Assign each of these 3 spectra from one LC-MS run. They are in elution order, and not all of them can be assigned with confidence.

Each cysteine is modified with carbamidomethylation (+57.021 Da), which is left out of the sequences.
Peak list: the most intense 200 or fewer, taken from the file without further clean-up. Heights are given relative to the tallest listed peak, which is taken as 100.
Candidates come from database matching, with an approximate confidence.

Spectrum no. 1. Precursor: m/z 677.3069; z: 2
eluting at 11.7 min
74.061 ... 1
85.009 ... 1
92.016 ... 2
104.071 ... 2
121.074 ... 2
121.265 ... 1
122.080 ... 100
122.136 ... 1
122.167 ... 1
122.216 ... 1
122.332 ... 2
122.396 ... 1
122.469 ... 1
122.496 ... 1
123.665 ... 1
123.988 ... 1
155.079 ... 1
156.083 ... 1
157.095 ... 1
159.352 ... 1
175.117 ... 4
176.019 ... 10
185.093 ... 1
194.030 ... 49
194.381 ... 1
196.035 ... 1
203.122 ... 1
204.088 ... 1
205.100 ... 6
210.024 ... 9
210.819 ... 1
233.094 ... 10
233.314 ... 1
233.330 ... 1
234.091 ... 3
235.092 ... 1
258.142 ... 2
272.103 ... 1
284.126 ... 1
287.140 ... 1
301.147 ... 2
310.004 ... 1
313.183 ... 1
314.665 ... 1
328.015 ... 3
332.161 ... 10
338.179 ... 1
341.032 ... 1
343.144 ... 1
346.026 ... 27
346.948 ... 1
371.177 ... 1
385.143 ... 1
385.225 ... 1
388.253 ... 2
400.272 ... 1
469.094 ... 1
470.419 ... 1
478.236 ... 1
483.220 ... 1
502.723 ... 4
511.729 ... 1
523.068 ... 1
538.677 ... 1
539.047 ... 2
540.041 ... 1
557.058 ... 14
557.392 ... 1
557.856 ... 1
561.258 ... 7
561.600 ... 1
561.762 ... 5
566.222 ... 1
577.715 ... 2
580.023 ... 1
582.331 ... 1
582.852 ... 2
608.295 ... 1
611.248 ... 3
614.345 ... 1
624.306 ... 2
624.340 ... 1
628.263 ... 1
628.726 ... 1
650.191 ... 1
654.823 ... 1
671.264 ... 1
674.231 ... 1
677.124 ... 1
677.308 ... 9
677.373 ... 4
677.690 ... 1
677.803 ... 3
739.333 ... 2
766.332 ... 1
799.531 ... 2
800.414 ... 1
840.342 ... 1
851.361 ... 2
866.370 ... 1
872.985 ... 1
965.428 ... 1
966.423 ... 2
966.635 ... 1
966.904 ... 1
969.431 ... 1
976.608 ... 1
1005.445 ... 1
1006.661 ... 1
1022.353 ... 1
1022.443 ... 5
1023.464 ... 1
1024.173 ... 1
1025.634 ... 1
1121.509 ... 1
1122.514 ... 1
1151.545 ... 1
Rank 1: TMVGPEDQGTYR
ID confidence: 99%
Lower-ranked matches: none
Precursor error: -2.8 ppm
Observed mass: 1352.599 Da
Residues whose order the peaks leave open: T1-M2, P5-E6, Q8-T10
Assigned peaks:
mz,ion
175.117,y1
205.100,a2
233.094,b2
332.161,b3
338.179,y2
371.177,b4-H2O
478.236,y4-H2O
483.220,y8^2
502.723,y9-H2O^2
511.729,y9^2
561.258,y10^2
561.762,y10^2 iso1
624.306,y5
677.308,p^2
739.333,y6
840.342,b8-H2O
851.361,y7-NH3
965.428,y8
1022.443,y9
1121.509,y10
1122.514,y10 iso1

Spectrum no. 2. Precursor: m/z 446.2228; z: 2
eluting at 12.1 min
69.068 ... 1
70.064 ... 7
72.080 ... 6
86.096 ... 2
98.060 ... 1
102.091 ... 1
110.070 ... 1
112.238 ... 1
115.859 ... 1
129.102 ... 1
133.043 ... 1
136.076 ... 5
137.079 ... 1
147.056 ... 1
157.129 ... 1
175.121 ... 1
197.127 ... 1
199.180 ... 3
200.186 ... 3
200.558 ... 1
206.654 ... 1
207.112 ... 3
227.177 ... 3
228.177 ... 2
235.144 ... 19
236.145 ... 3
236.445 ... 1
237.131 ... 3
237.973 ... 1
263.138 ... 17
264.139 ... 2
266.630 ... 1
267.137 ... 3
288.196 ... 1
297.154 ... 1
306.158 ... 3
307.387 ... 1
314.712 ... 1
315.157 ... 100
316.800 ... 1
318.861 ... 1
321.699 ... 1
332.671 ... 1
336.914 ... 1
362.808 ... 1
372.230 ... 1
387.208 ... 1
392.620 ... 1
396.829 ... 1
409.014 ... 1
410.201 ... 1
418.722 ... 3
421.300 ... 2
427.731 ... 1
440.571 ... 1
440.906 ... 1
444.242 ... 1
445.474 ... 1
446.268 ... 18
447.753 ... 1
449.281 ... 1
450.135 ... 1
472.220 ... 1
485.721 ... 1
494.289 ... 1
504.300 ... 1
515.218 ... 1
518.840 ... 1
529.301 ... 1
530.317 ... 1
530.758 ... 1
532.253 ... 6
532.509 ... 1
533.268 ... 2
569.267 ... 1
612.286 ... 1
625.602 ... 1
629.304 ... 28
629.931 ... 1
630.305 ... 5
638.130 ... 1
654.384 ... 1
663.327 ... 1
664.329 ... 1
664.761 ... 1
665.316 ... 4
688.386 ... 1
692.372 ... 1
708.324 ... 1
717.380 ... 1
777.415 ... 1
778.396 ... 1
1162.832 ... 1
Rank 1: YVPPEMR
ID confidence: 80%
Lower-ranked matches: none
Observed mass: 890.431 Da
Assigned peaks:
mz,ion
70.064,imm. P
72.080,imm. V
136.076,imm. Y
137.079,imm. Y iso1
175.121,y1
197.127,int. VP
235.144,a2
263.138,b2
264.139,b2 iso1
266.630,y4^2
306.158,y2
315.157,y5^2
532.253,y4
612.286,y5-NH3
629.304,y5
630.305,y5 iso1

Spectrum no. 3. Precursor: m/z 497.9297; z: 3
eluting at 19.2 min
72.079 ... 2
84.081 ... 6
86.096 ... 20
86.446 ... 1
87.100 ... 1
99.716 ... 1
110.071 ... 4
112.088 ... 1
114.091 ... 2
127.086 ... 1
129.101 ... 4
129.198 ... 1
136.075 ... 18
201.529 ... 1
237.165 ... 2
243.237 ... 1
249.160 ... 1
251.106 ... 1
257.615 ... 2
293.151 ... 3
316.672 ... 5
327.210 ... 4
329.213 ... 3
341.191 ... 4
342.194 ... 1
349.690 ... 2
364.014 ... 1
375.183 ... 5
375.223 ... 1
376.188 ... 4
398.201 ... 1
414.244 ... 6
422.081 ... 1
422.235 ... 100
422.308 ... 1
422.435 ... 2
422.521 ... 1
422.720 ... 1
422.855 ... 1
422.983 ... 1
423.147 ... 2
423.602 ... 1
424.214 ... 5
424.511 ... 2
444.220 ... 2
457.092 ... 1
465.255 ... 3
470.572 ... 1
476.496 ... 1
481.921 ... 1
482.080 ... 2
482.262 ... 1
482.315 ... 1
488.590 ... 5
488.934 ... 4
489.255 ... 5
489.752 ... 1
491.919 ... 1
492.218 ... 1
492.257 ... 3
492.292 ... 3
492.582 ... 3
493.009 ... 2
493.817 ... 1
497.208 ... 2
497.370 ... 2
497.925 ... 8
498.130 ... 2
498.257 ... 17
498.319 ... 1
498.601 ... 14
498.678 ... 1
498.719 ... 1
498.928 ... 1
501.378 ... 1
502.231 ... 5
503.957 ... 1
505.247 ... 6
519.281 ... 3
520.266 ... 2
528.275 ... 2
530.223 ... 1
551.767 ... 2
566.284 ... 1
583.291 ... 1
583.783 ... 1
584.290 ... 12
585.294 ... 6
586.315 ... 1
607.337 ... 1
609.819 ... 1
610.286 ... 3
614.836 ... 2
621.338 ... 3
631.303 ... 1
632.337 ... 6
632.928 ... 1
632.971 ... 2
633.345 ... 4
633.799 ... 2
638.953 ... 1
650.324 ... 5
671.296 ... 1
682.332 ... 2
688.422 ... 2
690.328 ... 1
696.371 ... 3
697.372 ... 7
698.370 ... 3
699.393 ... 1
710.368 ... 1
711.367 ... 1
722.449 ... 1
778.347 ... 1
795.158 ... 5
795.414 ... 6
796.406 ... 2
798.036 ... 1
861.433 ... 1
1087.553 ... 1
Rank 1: KFENIYIGWGHK
ID confidence: 90%
Lower-ranked matches: none
Precursor error: +0.2 ppm
Observed mass: 1490.767 Da
Residues whose order the peaks leave open: F2-E3, N4-I5, G8-W9, G10-K12
Assigned peaks:
mz,ion
84.081,imm. K-NH3
86.096,imm. L/I
87.100,imm. L/I iso1
110.071,imm. H
129.101,y1-H2O
136.075,imm. Y
316.672,b5^2
341.191,y3
342.194,y3 iso1
398.201,b6^2
491.919,p-H2O^3
492.257,p-NH3^3
497.925,p^3
502.231,b4-NH3
584.290,y5
585.294,y5 iso1
632.337,b5
633.345,b5 iso1
682.332,y11^2
697.372,y6
698.370,y6 iso1
1087.553,y9

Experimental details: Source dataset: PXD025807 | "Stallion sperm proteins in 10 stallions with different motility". In terms of species, the sample is from Equus caballus. Recorded for this sample: material: spermatozoa; method: reversed-phase UHPLC, positive ESI, Q-TOF, auto MS/MS, label-free. The sample was digested using trypsin. Tandem mass spectra were obtained by CID.